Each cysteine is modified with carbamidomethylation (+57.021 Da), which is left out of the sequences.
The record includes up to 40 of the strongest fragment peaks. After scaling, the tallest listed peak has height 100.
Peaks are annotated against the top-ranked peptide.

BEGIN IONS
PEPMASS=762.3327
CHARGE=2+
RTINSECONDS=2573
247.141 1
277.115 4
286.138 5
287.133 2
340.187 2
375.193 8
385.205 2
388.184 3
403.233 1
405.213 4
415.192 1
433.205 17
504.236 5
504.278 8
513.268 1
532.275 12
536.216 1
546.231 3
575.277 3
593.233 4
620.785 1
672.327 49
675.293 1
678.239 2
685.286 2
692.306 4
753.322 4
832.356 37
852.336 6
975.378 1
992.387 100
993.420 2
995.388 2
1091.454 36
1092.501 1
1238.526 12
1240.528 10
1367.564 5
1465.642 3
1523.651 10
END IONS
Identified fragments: 247.141 -> internal FV; 277.115 -> internal EF; 286.138 -> b3+; 287.133 -> y2-NH3+; 375.193 -> y3+; 405.213 -> a4+; 415.192 -> b4-H2O+; 433.205 -> b4+; 504.236 -> y4+; 504.278 -> a5+; 532.275 -> b5+; 536.216 -> internal EFVC; 546.231 -> y9++; 575.277 -> y5+; 672.327 -> y6+; 692.306 -> b6+; 753.322 -> parent-H2O++; 832.356 -> y7+; 852.336 -> b7+; 992.387 -> y8+; 1091.454 -> y9+; 1238.526 -> y10+; 1367.564 -> y11+; 1523.651 -> parent+
Best candidate: GVEFVCCPAEAER - 0.99
Modifications: only the fixed ones | Precursor error: -2.4 ppm | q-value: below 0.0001 | Measured neutral mass: 1522.651 Da

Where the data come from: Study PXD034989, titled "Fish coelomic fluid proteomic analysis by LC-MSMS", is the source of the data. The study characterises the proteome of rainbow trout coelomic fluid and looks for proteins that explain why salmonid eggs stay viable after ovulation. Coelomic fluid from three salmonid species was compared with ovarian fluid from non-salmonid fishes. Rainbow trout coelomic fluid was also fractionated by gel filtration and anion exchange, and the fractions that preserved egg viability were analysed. The protease here was trypsin. Analysis was carried out on timsTOF Pro.